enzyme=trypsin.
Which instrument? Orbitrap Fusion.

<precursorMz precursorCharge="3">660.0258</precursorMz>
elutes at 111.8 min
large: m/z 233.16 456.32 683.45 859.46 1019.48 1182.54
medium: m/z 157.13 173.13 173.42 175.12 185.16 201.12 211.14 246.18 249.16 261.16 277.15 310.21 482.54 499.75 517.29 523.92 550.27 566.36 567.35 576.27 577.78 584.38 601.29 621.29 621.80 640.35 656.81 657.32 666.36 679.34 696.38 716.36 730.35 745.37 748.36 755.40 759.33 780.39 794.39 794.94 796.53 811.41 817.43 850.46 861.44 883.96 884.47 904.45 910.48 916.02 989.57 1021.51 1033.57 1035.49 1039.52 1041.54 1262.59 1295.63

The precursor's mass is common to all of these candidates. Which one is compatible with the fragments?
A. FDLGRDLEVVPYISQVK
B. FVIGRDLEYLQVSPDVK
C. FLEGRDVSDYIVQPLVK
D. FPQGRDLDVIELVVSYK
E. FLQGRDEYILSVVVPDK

Candidate C, FLEGRDVSDYIVQPLVK. Match counts for b and y ions: 3 for A, 2 for B, 13 for C, 1 for D and 3 for E.

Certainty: secure
Explained peaks: 683.45 [y6], 456.32 [y4], 1019.48 [b9], 859.46 [y15^2+], 1182.54 [b10], 233.16 [a2], 796.53 [y7], 567.35 [y5-17], 261.16 [b2], 310.21 [int. PLV], 1295.63 [b11], 794.94 [y14^2+], 277.15 [int. YI], 249.16 [int. YI-28], 850.46 [y15-18^2+], 817.43 [b7], 211.14 [int. PL], 584.38 [y5], 904.45 [b8], 246.18 [y2]